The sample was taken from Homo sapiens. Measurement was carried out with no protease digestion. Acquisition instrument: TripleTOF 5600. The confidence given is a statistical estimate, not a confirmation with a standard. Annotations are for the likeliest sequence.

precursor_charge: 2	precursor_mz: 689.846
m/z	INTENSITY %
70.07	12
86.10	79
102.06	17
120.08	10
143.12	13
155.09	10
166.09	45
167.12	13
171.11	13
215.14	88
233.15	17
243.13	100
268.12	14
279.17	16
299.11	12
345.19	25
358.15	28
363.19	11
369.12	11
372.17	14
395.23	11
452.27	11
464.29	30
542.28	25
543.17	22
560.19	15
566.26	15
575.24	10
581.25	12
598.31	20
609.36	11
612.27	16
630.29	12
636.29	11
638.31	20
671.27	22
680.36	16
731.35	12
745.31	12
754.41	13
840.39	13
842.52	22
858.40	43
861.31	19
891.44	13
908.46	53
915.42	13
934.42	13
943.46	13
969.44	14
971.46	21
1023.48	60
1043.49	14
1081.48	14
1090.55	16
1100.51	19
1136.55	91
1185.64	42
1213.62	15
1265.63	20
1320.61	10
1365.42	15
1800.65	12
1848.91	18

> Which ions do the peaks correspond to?
| m/z | ion |
|---|---|
| 86.10 | Imm-L/I |
| 102.06 | Imm-E |
| 166.09 | y1+ |
| 215.14 | a2+ |
| 243.13 | b2+ |
| 279.17 | y2+ |
| 345.19 | y6-H2O++ |
| 464.29 | y4+ |
| 598.31 | b11-H2O++ |
| 891.44 | y8-NH3+ |
| 908.46 | y8+ |
| 915.42 | b8+ |
| 1023.48 | y9+ |
| 1043.49 | b9+ |
| 1100.51 | b10+ |
| 1136.55 | y10+ |
| 1213.62 | b11+ |
| 1265.63 | y11+ |

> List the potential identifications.
- LELDSNNEKGLF	0.99